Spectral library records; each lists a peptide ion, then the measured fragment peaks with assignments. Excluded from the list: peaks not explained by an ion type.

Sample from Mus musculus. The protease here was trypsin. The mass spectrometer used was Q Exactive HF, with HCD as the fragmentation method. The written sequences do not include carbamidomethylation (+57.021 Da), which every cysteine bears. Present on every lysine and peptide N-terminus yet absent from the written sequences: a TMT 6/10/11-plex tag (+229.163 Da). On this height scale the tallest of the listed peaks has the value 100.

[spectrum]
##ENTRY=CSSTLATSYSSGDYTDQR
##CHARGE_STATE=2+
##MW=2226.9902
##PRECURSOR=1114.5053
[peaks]
136.0758 10 Imm-Y
158.0924 5 y1-NH3
175.1191 16 y1
230.1704 32 whole tag
244.0925 2 internal-DQ
251.1026 2 internal-SY
260.0876 2 internal-SGD
285.1666 6 y2-H2O
286.1508 15 y2-NH3
303.1775 100 y2
362.2053 14 a1
390.2004 18 b1
449.2373 6 a2
477.2329 8 b2
536.2702 5 a3
546.2543 3 b3-H2O
564.2653 14 b3
637.3183 9 a4
647.3018 7 b4-H2O
665.3136 20 b4
682.3160 20 y5
750.4008 8 a5
760.3846 3 b5-H2O
778.3976 17 b5
849.4335 11 b6
950.4818 6 b7
1019.5014 4 b8-H2O
1037.5126 3 b8
1379.5663 4 y12
Chance of being right: 99%

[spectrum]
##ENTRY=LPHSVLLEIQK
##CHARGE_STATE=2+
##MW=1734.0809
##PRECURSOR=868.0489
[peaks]
230.1703 100 whole tag
300.1919 1 internal-SVL
304.1402 3 internal-PHS-H2O
315.2589 30 a1
322.1507 6 internal-PHS
324.1670 2 internal-HSV
343.2537 36 b1
356.2180 3 internal-LLE
376.2752 17 y1
421.2190 5 internal-PHSV
437.2506 3 internal-HSVL
440.3069 3 b2
487.3084 2 y2-NH3
504.3342 17 y2
534.3038 7 internal-PHSVL
577.3661 3 b3
617.4177 14 y3
636.4048 2 a4
646.3876 1 b4-H2O
647.3875 5 internal-PHSVLL
664.3976 7 b4
735.4707 1 a5
745.4553 2 b5-H2O
746.4612 11 y4
763.4664 5 b5
859.5447 10 y5
876.5524 4 b6
972.6290 7 y6
1071.6984 5 y7
1118.6781 5 b8
1158.7271 6 y8
1392.8408 6 y10
Chance of being right: 99%